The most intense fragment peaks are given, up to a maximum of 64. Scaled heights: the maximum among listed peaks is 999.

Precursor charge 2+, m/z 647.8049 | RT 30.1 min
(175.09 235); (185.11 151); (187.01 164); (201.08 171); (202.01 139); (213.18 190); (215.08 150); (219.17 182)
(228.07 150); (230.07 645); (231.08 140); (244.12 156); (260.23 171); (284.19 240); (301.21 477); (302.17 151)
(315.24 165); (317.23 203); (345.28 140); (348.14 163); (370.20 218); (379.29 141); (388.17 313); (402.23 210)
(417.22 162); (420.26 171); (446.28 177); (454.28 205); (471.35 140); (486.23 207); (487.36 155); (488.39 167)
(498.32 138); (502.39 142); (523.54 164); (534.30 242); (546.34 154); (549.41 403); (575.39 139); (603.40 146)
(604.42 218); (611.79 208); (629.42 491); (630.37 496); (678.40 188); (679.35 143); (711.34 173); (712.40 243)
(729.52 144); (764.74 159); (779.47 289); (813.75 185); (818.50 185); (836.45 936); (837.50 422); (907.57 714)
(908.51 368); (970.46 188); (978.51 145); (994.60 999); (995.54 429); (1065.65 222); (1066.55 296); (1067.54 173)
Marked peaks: 175.09 = y1 +R, 345.28 = y3 +GL, 549.41 = y5 +GF, 678.40 = y6 +E, 779.47 = y7 +T, 836.45 = y8 +G, 907.57 = y9 +A, 454.28 = y9 2+, 994.60 = y10 +S, 1065.65 = y11 +A, 230.07 = b2 +ND, 301.21 = b3 +A, 388.17 = b4 +S, 818.50 = y8-H2O, 213.18 = b2-NH3, 284.19 = b3-NH3, 370.20 = b4-H2O, 498.32 = b6-H2O, 837.50 = y8 M+1, 908.51 = y9 M+1, 995.54 = y10 M+1
Peptide call: NDASAGTEGFGLR
Est. probability: 99%
Modifications: none
Error: +0.2 ppm
Explained intensity: 50%
Bond coverage: 9 of 12
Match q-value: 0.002
Precursor neutral mass: 1293.595 Da
Residues whose order the peaks leave open: N1-D2, G9-F10, G11-L12

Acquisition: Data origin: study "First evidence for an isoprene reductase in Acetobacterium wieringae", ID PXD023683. Recorded for this sample: organism: enrichment culture (Acetobacterium wieringae and Comamonas sp.); material: cells; medium: H2/bicarbonate minimal medium; treatment: isoprene; time: 10 days. Enzyme used for proteolysis: trypsin. The peptide ions were fragmented by HCD; the mass spectrometer was Orbitrap Fusion Lumos. The fragment scans are low resolution (about ±0.5 m/z).